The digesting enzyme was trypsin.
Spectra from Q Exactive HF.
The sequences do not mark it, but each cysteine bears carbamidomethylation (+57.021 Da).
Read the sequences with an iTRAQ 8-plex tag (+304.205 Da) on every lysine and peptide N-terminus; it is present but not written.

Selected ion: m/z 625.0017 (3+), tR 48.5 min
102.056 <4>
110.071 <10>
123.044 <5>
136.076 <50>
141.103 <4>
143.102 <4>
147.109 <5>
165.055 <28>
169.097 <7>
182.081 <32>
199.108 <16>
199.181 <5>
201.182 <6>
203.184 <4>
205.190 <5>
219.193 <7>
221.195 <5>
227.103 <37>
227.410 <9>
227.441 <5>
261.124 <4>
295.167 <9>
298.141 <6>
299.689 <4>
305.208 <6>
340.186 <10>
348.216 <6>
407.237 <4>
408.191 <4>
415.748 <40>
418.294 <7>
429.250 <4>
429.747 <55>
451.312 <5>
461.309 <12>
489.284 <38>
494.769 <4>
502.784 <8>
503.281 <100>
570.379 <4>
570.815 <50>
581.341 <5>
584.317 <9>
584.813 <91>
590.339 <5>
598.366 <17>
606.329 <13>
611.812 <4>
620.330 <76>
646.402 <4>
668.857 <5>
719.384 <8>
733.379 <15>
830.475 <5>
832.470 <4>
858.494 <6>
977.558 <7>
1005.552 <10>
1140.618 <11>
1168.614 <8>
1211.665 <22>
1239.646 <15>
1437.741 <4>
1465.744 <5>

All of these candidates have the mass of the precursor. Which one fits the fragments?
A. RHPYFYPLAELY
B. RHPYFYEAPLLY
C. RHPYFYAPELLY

Answer: C
A count of matched b and y ions gives 12 for A, 14 for B and 17 for C.

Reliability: high, 99%
What each peak is: 182.081 = y1, 295.167 = y2, 461.309 = b1, 598.366 = b2, 299.689 = b2^2+, 348.216 = b3^2+, 858.494 = b4, 429.747 = b4^2+, 1005.552 = b5, 503.281 = b5^2+, 1168.614 = b6, 584.813 = b6^2+, 1239.646 = b7, 620.330 = b7^2+, 668.857 = b8^2+, 1465.744 = b9, 733.379 = b9^2+, 581.341 = b2-NH3, 494.769 = b5-NH3^2+, 611.812 = b7-NH3^2+, 570.379 = a2, 977.558 = a5, 1140.618 = a6, 1211.665 = a7, 141.103 = int. AP-CO, 169.097 = int. AP, 199.108 = int. PE-CO, 227.103 = int. PE, 261.124 = int. PY, 298.141 = int. APE, 340.186 = int. PEL, 408.191 = int. PYF, 102.056 = immonium E, 110.071 = immonium H, 136.076 = immonium Y